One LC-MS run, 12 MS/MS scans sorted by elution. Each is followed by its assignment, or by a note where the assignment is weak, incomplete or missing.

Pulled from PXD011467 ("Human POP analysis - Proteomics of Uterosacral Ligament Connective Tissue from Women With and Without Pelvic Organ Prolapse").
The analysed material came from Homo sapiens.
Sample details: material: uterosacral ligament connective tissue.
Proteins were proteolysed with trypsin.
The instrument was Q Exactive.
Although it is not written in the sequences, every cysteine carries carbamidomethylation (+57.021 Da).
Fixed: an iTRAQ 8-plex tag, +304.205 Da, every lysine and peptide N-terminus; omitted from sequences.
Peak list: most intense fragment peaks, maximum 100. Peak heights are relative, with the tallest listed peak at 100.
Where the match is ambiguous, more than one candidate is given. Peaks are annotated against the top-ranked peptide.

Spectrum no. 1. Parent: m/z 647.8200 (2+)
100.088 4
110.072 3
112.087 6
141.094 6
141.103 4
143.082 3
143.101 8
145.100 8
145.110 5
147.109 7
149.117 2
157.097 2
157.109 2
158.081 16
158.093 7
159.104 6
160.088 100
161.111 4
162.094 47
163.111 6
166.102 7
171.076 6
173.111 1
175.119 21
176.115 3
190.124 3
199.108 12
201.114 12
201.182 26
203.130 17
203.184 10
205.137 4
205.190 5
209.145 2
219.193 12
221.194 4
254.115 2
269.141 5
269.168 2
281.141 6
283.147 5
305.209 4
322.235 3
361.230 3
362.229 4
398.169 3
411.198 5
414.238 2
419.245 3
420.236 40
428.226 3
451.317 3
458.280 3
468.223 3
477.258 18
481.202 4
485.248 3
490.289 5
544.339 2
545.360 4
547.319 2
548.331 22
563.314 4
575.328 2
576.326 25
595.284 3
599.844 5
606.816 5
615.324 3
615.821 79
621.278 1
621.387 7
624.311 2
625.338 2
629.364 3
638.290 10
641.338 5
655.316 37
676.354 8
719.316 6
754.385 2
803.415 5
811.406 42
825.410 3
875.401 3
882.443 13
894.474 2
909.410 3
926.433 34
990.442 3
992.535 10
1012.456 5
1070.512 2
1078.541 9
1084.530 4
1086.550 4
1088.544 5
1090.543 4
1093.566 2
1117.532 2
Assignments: none
Sequence: none found

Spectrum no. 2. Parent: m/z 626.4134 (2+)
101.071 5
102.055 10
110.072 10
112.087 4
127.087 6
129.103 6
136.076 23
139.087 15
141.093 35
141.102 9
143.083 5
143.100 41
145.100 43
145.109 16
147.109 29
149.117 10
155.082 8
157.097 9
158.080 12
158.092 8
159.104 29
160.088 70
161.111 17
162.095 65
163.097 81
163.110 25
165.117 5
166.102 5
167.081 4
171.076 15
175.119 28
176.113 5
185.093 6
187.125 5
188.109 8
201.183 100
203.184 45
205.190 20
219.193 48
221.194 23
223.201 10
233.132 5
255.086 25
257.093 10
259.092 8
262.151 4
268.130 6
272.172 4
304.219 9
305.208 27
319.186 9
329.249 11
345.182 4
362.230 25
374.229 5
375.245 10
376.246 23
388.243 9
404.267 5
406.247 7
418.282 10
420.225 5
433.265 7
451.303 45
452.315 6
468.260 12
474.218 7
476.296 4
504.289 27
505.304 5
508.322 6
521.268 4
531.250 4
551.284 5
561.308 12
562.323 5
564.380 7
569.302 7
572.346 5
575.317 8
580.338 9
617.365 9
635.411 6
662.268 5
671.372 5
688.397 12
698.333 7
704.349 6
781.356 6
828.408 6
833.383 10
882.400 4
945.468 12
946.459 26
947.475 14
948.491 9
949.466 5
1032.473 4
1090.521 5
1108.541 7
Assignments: none
Sequence: not identified

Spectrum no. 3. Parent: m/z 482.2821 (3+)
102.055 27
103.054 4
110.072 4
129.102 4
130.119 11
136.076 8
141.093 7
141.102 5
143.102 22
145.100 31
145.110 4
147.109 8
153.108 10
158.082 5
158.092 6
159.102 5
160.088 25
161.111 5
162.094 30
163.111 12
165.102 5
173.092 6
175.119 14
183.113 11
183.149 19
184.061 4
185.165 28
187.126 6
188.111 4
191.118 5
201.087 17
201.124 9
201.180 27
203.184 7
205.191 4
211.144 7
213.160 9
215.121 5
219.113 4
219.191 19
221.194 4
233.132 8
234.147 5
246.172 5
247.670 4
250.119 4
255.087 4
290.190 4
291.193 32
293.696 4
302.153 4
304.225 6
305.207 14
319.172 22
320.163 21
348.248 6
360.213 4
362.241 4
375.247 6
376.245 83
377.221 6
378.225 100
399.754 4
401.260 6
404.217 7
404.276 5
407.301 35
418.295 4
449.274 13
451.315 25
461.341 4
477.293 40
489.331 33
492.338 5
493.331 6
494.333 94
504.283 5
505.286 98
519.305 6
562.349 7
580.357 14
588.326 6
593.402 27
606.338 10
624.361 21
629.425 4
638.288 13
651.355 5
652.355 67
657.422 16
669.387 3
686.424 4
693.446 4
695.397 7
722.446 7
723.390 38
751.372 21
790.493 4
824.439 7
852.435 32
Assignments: none
Sequence: unidentified

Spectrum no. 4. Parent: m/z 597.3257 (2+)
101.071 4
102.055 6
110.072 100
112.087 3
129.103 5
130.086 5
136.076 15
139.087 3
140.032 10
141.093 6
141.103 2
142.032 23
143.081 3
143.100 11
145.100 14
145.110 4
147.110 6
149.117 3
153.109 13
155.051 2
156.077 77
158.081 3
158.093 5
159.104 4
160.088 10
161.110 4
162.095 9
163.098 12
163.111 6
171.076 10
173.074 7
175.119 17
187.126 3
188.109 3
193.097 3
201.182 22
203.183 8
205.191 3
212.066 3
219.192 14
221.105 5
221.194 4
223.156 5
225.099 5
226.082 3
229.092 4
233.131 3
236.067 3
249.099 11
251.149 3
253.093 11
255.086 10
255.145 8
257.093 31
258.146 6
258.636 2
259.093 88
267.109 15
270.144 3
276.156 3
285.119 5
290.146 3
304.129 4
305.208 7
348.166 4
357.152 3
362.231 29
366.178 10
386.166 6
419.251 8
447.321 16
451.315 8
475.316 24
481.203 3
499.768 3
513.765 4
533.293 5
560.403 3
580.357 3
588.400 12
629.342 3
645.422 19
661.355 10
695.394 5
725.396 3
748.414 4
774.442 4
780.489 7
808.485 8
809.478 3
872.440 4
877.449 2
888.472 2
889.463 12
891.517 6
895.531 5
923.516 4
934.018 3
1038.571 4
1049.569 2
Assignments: none
Sequence: not identified

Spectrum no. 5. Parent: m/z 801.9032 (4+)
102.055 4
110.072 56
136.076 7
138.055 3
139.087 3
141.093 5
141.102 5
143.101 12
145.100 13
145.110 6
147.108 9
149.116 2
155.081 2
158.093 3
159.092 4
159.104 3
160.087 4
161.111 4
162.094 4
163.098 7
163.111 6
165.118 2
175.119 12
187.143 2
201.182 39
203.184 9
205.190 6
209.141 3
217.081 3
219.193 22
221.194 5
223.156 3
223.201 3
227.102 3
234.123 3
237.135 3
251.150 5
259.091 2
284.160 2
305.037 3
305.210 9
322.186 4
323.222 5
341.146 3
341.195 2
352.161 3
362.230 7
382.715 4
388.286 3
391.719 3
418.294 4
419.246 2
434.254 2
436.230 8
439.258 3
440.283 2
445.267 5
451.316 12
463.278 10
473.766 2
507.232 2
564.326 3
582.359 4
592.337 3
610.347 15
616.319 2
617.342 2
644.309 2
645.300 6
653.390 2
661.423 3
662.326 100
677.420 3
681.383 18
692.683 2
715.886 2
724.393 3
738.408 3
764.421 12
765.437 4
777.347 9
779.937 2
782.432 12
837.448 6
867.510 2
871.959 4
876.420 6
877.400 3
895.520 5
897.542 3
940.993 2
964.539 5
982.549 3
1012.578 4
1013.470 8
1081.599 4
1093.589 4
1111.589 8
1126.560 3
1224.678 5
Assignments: none
Sequence: no peptide assigned

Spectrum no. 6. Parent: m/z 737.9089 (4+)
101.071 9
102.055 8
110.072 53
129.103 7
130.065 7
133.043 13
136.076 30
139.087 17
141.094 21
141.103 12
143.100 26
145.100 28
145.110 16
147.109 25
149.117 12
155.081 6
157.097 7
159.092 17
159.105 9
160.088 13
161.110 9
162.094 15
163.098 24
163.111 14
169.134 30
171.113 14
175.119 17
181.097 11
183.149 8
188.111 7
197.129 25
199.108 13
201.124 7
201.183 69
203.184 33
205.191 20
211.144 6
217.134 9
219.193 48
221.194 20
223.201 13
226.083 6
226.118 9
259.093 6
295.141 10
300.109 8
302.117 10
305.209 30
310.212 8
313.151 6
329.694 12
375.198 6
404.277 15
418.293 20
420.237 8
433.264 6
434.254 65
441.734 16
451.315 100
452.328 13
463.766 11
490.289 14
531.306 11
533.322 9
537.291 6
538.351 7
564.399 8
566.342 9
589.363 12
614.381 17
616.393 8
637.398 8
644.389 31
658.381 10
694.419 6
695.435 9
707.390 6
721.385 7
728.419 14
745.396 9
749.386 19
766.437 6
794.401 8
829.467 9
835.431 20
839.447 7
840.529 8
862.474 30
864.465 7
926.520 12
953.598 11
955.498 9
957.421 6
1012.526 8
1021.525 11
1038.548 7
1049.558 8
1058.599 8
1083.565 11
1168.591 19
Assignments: 102.055 = E immonium, 110.072 = H immonium, 136.076 = Y immonium, 295.141 = int PTN-H2O, 305.209 = tag ion, 310.212 = int IPV, 313.151 = int PTN, 434.254 = b1, 451.315 = y1, 463.766 = y5²⁺, 531.306 = b2, 614.381 = y2, 616.393 = a3, 644.389 = b3, 694.419 = b10²⁺, 728.419 = y3, 829.467 = y4, 926.520 = y5, 953.598 = b6, 955.498 = b15²⁺
Sequence: EPIPVLPTVHYNMGGIPTNYK - very high, 99%
Modifications: only the fixed ones; Formula: C122[13C]14H214N32[15N]2O36S; Monoisotopic mass: 2947.6091 Da; Explained intensity: 29%; Cleavages seen: 11 of 20

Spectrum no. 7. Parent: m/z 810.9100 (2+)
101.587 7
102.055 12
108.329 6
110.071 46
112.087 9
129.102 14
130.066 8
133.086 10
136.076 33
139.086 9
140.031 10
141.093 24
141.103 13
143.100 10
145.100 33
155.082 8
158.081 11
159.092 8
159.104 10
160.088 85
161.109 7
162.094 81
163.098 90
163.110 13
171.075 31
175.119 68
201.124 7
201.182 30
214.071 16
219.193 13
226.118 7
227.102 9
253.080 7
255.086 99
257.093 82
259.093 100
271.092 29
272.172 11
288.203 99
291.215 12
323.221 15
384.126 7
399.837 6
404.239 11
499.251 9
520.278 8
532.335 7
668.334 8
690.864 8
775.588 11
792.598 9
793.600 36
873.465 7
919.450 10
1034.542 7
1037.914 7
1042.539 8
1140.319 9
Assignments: none
Sequence: none found

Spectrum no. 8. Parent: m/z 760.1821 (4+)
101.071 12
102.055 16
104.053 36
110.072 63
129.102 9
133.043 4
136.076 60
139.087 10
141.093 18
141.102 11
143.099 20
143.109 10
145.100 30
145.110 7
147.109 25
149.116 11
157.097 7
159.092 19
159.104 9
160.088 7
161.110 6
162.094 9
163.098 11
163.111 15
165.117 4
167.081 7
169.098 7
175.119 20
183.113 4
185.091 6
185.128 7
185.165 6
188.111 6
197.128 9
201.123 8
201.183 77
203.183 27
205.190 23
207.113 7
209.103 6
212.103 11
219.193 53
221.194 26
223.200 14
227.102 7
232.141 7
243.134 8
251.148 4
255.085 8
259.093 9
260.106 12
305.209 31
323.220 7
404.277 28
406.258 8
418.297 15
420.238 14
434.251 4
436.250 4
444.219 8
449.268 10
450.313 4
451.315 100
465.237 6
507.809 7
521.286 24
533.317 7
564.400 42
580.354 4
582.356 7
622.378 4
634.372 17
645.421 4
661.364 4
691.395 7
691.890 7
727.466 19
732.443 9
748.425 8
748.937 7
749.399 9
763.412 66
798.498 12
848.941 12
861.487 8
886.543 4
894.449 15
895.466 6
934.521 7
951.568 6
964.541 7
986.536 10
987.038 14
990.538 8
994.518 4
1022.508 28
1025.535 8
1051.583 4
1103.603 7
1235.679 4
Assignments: none
Sequence: unknown

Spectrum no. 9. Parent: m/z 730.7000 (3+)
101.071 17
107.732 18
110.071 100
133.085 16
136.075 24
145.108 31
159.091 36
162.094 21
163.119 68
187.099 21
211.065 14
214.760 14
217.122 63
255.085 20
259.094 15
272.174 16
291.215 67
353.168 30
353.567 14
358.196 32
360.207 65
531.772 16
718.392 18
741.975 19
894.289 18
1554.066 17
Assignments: none
Sequence: unassigned

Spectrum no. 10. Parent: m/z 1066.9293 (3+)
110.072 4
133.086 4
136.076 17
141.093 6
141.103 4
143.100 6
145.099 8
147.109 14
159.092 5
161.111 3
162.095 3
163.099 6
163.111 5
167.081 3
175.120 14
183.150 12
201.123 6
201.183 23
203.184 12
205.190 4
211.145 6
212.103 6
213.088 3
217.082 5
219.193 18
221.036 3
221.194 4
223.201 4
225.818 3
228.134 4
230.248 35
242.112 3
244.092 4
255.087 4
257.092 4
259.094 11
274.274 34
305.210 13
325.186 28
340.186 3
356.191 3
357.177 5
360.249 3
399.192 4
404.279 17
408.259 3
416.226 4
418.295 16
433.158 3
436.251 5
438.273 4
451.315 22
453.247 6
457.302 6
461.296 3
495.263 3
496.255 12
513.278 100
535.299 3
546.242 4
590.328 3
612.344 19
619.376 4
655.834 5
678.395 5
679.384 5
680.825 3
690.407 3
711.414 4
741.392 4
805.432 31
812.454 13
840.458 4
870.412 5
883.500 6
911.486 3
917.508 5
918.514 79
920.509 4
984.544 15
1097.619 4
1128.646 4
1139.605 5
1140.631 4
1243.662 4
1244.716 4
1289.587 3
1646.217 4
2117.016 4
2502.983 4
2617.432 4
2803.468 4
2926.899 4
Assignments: none
Sequence: unassigned

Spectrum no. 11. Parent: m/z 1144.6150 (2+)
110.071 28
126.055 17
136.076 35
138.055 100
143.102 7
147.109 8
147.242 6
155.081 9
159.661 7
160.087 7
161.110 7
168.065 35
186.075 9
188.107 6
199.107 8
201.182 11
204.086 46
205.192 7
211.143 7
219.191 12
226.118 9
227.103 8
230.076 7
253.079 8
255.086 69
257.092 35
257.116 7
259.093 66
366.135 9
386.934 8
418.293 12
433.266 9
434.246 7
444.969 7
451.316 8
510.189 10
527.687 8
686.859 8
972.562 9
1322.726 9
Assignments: none
Sequence: unidentified

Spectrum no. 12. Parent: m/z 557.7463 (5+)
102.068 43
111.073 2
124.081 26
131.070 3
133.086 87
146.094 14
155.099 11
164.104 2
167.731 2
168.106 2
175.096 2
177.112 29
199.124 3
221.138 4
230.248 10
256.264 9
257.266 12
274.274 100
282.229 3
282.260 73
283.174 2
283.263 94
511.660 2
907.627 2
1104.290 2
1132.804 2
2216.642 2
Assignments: none
Sequence: none found